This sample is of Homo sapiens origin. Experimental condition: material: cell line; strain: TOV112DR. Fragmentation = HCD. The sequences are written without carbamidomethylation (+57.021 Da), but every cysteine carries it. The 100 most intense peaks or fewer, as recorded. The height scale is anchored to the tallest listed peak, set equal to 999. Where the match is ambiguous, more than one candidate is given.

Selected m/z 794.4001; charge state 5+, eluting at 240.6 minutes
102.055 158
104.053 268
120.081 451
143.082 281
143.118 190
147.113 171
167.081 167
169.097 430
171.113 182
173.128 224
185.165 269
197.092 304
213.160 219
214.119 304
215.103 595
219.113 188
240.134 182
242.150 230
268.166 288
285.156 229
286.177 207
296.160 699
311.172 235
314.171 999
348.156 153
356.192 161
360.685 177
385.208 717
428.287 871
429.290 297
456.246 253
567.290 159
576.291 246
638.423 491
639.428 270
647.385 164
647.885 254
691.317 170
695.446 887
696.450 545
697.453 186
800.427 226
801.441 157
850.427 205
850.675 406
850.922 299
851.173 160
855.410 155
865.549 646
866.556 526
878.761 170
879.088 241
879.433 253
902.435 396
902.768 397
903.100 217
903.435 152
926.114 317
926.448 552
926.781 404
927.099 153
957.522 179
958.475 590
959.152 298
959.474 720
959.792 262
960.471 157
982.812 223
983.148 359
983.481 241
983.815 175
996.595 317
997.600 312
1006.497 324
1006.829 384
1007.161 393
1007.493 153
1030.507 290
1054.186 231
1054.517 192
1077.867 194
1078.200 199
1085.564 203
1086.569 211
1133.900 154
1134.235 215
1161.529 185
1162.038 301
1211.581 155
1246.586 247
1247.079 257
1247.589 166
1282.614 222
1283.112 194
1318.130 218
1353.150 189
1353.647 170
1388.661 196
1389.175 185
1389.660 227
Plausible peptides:
1. [+42.0106]-ATVAANPAAAAAAVAAAAAVTEDREPQHEELPGLDSQWR: almost certain
Modifications: acetylation on the N-terminus; Error: +4.6 ppm; Bond coverage: 15 of 38; Taxon: Homo sapiens; Neutral mass: 3966.964 Da; Order taken from the database: A1-T2, N6-A11, A19-V20, T21-L31, P32-L34, S36-R39
Peak identities: imm(E) (102.055); b2-18 (197.092); internal AAA (214.119); b2 (215.103); internal PAA (240.134); internal VAA (242.150); internal LPG (268.166); internal AAAA (285.156); a3 (286.177); b3-18 (296.160); internal PAAA (311.172); b3 (314.171); internal VAAN (356.192); b4 (385.208); b5 (456.246); y4 (576.291); y5 (691.317); y23^3+ (878.761); y23^3+ isotope (879.088); y24^3+ (902.435); y24^3+ isotope (902.768); y24^3+ 2nd isotope (903.100); y24^3+ 3rd isotope (903.435); y25^3+ (926.114); y25^3+ isotope (926.448); y25^3+ 2nd isotope (926.781); y8 (958.475); y26^3+ (959.152); y27^3+ (982.812); y27^3+ isotope (983.148); y27^3+ 2nd isotope (983.481); y27^3+ 3rd isotope (983.815); y28^3+ (1006.497); y28^3+ isotope (1006.829); y28^3+ 2nd isotope (1007.161); y28^3+ 3rd isotope (1007.493); y19^2+ (1161.529); y19^2+ isotope (1162.038); y21^2+ (1246.586); y21^2+ isotope (1247.079); y21^2+ 2nd isotope (1247.589); y24^2+ (1353.150); y24^2+ isotope (1353.647); y25^2+ (1388.661); y25^2+ isotope (1389.175)
Apparently also in the isolation window: IVSWSQVGVEPSIMGIGPIPAIK, 3+, precursor 793.44. Ions: y1 (147.113); b2 (213.160); y4 (428.287); y6 (638.423); y7 (695.446); b7 (800.427); y9 (865.549); y10 (996.595); b10 (1085.564)